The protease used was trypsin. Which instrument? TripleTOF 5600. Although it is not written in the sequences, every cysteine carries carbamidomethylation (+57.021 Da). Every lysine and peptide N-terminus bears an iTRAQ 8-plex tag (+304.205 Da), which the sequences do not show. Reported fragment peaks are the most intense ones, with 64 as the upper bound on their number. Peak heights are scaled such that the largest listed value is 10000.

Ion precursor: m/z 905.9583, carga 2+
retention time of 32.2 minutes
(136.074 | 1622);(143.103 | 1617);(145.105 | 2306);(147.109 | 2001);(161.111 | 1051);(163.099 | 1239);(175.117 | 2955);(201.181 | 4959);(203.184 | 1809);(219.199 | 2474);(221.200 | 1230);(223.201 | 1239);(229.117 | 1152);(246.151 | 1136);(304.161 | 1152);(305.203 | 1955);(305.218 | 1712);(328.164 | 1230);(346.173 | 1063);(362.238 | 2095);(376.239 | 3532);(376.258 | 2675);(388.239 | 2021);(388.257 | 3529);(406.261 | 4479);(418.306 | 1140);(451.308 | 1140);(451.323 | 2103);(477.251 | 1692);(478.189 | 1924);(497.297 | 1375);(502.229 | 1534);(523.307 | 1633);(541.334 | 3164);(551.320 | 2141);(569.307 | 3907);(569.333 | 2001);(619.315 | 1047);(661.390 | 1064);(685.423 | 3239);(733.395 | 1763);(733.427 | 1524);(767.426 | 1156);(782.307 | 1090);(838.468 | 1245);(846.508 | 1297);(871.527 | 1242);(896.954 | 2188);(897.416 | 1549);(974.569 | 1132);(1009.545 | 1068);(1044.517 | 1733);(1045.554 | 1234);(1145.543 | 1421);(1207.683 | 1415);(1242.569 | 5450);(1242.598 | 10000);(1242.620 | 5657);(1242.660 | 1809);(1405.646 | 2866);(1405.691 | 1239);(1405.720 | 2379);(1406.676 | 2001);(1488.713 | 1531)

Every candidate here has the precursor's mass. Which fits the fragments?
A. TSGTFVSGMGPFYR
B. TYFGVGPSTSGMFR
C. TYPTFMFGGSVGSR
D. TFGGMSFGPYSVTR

TYPTFMFGGSVGSR, labeled C. Matched fragment ions of the b and y series: 3 for A, 5 for B, 10 for C and 3 for D.

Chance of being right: 0.99
Peak assignments: 136.07 is immonium Y; 175.12 is y1; 406.26 is b1; 541.33 is a2; 551.32 is b2-H2O; 569.33 is b2; 619.32 is y7; 767.43 is b4; 896.95 is p-H2O++; 897.42 is y9; 1045.55 is b6; 1145.54 is y11; 1242.60 is y12; 1405.65 is y13